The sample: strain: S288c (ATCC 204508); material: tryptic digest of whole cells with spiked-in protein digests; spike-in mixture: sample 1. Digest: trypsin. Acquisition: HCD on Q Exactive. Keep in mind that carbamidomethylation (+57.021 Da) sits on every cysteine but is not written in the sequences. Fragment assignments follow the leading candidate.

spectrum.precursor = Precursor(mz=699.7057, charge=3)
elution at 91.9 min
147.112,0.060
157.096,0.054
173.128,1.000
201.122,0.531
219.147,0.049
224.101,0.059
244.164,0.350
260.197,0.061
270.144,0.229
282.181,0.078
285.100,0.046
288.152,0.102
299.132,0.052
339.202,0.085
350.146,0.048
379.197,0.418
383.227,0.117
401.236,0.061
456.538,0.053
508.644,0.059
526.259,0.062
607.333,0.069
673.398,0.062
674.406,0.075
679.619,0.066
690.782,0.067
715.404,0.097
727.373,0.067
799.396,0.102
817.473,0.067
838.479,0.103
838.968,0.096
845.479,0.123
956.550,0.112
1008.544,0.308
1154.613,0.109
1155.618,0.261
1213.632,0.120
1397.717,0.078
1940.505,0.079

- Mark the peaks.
  147.11 -> y1, 260.20 -> y2, 673.40 -> y5, 845.48 -> y7, 1008.54 -> y8, 1155.62 -> y9, 727.37 -> y13^2+, 799.40 -> y15^2+, 201.12 -> b2, 288.15 -> b3, 401.24 -> b4, 270.14 -> b3-H2O, 383.23 -> b4-H2O, 173.13 -> a2, 157.10 -> internal VG, 299.13 -> internal GSGP

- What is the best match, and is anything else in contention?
  TVSIVGSGPSGFYTAYHLLK
P(correct): 99%